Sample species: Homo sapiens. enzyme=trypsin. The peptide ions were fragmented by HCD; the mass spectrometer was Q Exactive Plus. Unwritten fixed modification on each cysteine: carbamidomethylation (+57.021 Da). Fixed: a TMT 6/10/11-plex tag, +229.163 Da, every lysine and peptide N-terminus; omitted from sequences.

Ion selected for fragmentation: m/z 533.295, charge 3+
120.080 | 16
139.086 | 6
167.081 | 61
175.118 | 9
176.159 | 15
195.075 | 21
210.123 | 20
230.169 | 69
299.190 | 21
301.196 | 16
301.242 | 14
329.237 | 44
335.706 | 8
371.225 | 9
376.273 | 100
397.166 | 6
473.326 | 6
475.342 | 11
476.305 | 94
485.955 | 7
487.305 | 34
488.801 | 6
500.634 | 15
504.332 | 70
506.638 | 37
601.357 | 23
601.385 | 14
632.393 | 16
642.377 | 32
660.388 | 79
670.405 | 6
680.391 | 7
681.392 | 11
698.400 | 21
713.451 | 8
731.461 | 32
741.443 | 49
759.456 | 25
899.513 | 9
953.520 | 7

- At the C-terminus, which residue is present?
  Residue: lysine (K).

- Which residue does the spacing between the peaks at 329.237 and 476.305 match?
  The match is phenylalanine (F): gap 147.068, residue mass 147.068.

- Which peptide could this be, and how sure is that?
  VFPSVAS(ph)PQK
Confidence: 0.99

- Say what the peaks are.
  y1	376.273
b2	476.305
b4	660.388
y2	504.332
intact tag	230.169
b5-H2O	741.443
b1	329.237
y2-NH3	487.305
b4-H2O	642.377
a5	731.461
b5	759.456
y3^2	301.196
a4	632.393
imm(F)	120.080
precursor-H3PO4^3	500.634
a1	301.242
y3	601.385
b7-H3PO4	899.513
y5-H3PO4^2	371.225
y4-H3PO4^2	335.706
y4-H3PO4	670.405